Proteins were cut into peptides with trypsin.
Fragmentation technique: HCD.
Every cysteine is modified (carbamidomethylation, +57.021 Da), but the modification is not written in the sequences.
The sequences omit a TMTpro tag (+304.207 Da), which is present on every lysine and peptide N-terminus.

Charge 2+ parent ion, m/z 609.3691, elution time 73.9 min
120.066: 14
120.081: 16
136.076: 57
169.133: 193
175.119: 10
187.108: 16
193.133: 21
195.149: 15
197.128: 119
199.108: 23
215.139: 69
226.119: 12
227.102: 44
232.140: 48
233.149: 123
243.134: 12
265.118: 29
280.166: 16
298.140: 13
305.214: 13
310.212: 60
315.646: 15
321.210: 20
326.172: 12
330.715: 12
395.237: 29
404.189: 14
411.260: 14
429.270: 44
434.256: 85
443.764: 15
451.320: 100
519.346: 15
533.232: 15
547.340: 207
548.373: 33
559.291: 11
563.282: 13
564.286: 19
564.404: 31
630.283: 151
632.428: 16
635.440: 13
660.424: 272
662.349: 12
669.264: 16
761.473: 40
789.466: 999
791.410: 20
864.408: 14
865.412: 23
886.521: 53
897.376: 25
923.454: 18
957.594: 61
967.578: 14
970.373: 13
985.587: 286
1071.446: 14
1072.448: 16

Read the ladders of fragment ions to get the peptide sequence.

The neutral mass of the precursor (m/z 609.3691, 2+) is 1216.724 Da.

Here is the y series, read from the C-terminus and starting from water plus a proton (19.018):
y1 120.066: +101.048 = T
y2 233.149: +113.083 = L/I
y4 429.270: +196.121 = possibly P + V (order not shown)
Beyond the last y ion, up to the whole peptide (MH+): 788.46 = a gap, left open

The b series goes from the N-terminus, and its starting value is a proton (1.007):
b1 434.256: +433.249 = E with the terminal +304.21
b2 547.340: +113.084 = L/I
b3 660.424: +113.084 = L/I
b4 789.466: +129.042 = E
b5 886.521: +97.055 = P
b6 985.587: +99.066 = V
Subtract the last b ion from the whole peptide (MH+, less water): 214.13 = possibly L/I + T (order not shown)

ELIEPVLT matches; calculated mass 1216.724 Da. Telling L from I takes more than these masses.

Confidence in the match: confident
Peak annotations:
ion	m/z
y1	120.07
PV-CO internal	169.13
PV internal	197.13
EP-CO internal	199.11
y2-H2O	215.14
EP internal	227.10
y2	233.15
IE internal	243.13
intact tag	305.21
PVL internal	310.21
EPV internal	326.17
y4-H2O	411.26
y4	429.27
b1	434.26
a2	519.35
b2	547.34
a3	632.43
b3	660.42
a4	761.47
b4	789.47
b5	886.52
a6	957.59
b6-H2O	967.58
b6	985.59